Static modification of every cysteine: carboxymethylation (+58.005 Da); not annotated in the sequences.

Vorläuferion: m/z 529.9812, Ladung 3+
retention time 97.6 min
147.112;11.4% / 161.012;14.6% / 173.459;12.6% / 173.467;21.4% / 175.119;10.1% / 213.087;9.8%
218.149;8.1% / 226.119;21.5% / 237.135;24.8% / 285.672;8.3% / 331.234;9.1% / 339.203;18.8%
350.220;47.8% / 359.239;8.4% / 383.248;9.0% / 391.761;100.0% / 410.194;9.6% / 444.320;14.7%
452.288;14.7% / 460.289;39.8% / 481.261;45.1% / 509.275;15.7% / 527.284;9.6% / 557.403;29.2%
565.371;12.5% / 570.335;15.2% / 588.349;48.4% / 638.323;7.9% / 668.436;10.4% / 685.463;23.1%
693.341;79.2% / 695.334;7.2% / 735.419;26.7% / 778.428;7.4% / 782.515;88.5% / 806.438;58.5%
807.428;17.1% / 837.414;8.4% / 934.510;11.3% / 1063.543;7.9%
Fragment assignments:
147.11: y1 +K
218.15: y2 +A
331.23: y3 +L
444.32: y4 +I
557.40: y5 +I
685.46: y6 +Q
782.52: y7 +P
391.76: y7^2
237.14: b2 +VH
350.22: b3 +I
481.26: b4 +M
693.34: b6 +PD
668.44: y6-17
383.25: y7-17^2
213.09: PD internal
226.12: PQ internal
339.20: IPQ internal
452.29: IPQI internal
565.37: PQIIL internal
Suggested sequence: VHIMPDIPQIILAK
Est. probability: 99%
Alternative assignments: -
PTMs: none
Molecular formula: C74H126N18O18S
Theoretical neutral mass: 1586.9218 Da
Explained intensity: 61%
Backbone bonds with an ion: 11 of 13
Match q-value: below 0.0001
Precursor neutral mass: 1586.922 Da
Residues whose order the peaks leave open: V1-H2, P5-D6
Another precursor seems to contribute: EAINVEQAFQTIAR [z=3] - y1 175.12, y3 359.24, y4 460.29, b5 527.28, y5 588.35, y6 735.42, y8 934.51

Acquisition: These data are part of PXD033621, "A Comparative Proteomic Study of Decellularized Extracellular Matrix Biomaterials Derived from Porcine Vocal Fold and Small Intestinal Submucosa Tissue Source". The sample material stems from Sus scrofa. The sample: material: vocal fold; treatment: native (not decellularized). Protease for the digest: trypsin. The spectra were recorded on Orbitrap Fusion.